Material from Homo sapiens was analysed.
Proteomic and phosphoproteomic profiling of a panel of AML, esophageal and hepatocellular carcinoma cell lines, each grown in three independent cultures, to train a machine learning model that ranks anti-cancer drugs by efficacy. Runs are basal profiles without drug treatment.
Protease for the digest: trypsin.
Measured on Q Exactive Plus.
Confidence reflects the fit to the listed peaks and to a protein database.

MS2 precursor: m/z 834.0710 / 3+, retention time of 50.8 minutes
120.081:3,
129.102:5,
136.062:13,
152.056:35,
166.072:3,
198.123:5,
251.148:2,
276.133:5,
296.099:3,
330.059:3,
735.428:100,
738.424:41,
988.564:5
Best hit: LHQLRS[Phospho]WGAPEGESHQRYLR
Match confidence: 20%
Runners-up: LHQLRSWGAPEGES[Phospho]HQRYLR (confidence 20%); LHQLRSWGAPEGESHQRY[Phospho]LR (confidence 20%)
Assignments for the leading candidate: 251.148 [b2] | 735.428 [y5]